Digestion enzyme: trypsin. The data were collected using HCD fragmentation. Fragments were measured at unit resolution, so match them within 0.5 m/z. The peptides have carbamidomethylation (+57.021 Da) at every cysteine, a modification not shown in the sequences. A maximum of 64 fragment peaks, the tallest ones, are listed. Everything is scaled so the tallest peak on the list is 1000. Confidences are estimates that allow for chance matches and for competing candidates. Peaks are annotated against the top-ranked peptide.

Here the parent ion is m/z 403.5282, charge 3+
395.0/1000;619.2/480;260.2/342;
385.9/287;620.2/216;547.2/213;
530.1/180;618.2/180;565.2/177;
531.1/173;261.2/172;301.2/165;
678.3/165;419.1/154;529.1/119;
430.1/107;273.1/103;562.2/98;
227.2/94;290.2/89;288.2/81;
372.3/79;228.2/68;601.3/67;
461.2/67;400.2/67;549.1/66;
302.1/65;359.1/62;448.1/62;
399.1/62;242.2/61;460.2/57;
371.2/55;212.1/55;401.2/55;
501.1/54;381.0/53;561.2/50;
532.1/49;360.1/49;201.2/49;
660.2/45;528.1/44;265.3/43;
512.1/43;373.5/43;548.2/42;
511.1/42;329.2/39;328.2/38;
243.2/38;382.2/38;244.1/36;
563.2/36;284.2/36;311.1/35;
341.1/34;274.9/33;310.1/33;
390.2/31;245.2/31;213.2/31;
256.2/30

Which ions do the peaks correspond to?
m/z 290.2: y2+ +DR
m/z 419.1: y3+ +E
m/z 547.2: y4+ +Q
m/z 660.2: y5+ +L
m/z 301.2: b2+ +HY
m/z 430.1: b3-H2O+
m/z 273.1: a2+ or y2-NH3+
m/z 548.2: y4+ isotope

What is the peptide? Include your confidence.
HYFTLQEDR
Confidence in the match: very strong
Alternatives: none close

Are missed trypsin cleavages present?
There are none.